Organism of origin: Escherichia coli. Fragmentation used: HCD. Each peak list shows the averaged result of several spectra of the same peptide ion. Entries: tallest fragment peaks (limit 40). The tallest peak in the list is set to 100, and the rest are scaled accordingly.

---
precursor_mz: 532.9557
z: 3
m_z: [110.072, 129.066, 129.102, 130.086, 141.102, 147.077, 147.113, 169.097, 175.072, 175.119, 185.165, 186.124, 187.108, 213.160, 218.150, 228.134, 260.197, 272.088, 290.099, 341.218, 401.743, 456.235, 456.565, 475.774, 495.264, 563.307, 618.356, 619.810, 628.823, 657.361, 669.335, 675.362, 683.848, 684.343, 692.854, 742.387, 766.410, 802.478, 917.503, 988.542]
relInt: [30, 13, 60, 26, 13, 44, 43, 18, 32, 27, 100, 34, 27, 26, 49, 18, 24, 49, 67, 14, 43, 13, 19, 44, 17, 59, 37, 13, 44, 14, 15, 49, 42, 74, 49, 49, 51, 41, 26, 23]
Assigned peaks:
y1	147.113
y2	260.197
y6	802.478
y6(2+)	401.743
y7	917.503
y8	988.542
y9(2+)	563.307
y10(2+)	628.823
y11(2+)	692.854
y12(2+)	742.387
y12(3+)	495.264
b2	213.160
b3	341.218
b11(2+)	669.335
y1-H2O	129.102
y1-NH3	130.086
y5-NH3	657.361
y11-H2O(2+)	683.848
y11-NH3(2+)	684.343
a2	185.165
int VQ	228.134
imm(H)	110.072
Possible identities:
1) IVQMHAN[Deamidated]KREEIK, secure, 99%
Species: Escherichia coli